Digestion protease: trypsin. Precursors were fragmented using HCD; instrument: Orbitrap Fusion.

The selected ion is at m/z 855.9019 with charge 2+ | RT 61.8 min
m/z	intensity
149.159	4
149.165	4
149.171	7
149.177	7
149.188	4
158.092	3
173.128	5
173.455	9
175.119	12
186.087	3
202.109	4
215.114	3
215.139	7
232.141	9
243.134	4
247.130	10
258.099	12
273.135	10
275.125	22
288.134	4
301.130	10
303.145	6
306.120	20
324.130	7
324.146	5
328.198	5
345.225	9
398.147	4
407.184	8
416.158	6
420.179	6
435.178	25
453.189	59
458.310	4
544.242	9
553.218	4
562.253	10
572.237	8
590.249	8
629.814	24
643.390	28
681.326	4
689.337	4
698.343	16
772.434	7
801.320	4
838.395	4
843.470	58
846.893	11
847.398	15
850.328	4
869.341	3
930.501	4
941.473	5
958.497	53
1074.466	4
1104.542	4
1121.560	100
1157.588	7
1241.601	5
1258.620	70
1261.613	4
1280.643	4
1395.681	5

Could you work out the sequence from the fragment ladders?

The neutral mass calculated from the precursor m/z 855.9019 and charge 2+ is 1709.789 Da.

The y ions, taken from the C-terminus, build up from water plus a proton (19.018):
y1 175.119: +156.101 = R
y2 232.141: +57.022 = G
y3 345.225: +113.084 = L/I
y4 458.310: +113.085 = L/I
y6 643.390: +185.080 = a gap (could be A + N, or G + Q, in either order)
y7 772.434: +129.044 = E
y8 843.470: +71.036 = A
y9 958.497: +115.027 = D
y10 1121.560: +163.063 = Y
y11 1258.620: +137.060 = H
y12 1395.681: +137.061 = H
From the final y ion to the full peptide (MH+): 315.12 = a gap (could be E + W, in either order)

Beginning at a proton (1.007), read the b ions from the N-terminus:
b(n) 453.189: +452.182 = a gap (residues unknown)
b(n) 590.249: +137.060 = H

Combined: [315.12 Da]HHYDAE[185.080 Da]LLGR. These steps give only the mass of each gap. Read L as L or I.

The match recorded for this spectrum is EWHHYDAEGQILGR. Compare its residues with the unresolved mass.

EW weighs 315.122, for the gap of 315.12.
GQ weighs 185.080, for the gap of 185.080.
Calculated mass 1709.791 Da; observed 1709.789 Da.

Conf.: 0.99
Ions assigned:
  175.119 y(1)
  232.141 y(2)
  345.225 y(3)
  458.310 y(4)
  643.390 y(6)
  772.434 y(7)
  843.470 y(8)
  958.497 y(9)
  1121.560 y(10)
  1258.620 y(11)
  629.814 y(11)++
  1395.681 y(12)
  698.343 y(12)++
  453.189 b(3)
  590.249 b(4)
  158.092 y(1)-NH3
  215.114 y(2)-NH3
  328.198 y(3)-NH3
  941.473 y(9)-NH3
  1104.542 y(10)-NH3
  1241.601 y(11)-NH3
  689.337 y(12)-H2O++
  435.178 b(3)-H2O
  572.237 b(4)-H2O
  850.328 b(6)-H2O
  288.134 a(2)
  562.253 a(4)
  846.893 p-H2O++
  847.398 p-NH3++
  186.087 internal-GQ
  247.130 internal-HH-CO
  273.135 internal-HY-CO
  275.125 internal-HH
  301.130 internal-HY
  324.146 internal-WH
  416.158 internal-HYD
  553.218 internal-HHYD